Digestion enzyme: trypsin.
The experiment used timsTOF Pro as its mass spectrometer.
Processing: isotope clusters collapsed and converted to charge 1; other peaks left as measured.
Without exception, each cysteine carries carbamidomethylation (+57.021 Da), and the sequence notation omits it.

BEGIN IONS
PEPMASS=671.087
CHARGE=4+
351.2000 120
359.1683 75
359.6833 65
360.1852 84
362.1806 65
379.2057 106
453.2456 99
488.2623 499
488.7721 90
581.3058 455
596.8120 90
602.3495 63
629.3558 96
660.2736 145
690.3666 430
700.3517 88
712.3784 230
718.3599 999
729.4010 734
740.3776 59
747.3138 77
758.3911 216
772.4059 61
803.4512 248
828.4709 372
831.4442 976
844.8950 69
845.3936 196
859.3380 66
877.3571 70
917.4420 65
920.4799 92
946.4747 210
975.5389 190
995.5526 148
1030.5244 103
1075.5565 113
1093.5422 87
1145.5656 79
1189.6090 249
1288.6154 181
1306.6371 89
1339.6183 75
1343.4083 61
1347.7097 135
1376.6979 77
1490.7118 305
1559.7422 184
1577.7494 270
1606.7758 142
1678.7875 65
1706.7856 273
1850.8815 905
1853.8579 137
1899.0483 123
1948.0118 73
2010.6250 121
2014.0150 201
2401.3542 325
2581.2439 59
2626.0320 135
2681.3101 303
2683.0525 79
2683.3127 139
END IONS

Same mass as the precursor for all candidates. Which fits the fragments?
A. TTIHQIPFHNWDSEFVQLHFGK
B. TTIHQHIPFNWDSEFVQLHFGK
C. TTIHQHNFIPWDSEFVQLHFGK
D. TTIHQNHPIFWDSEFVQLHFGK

Final answer: B, TTIHQHIPFNWDSEFVQLHFGK. A count of matched b and y ions gives 15 for A, 19 for B, 15 for C and 13 for D.

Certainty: high
Fragment ions: 351.20 = y3, 359.17 = int(PFN), 359.68 = b6++, 379.21 = int(IHQ), 453.25 = b4, 488.26 = y4, 581.31 = b5, 660.27 = int(PFNWD), 690.37 = a6, 700.35 = b6-H2O, 712.38 = y6-NH3, 718.36 = b6, 729.40 = y6, 803.45 = a7, 828.47 = y7, 831.44 = b7, 844.90 = b14-H2O++, 845.39 = b14-NH3++, 917.44 = y15-NH3++, 975.54 = y8, 1075.56 = b9, 1189.61 = b10, 1288.62 = y11-H2O, 1306.64 = y11, 1490.71 = b12, 1559.74 = b13-H2O, 1577.75 = b13, 1606.78 = y13, 1678.79 = a14, 1706.79 = b14, 1850.88 = y15, 1853.86 = b15, 2681.31 = parent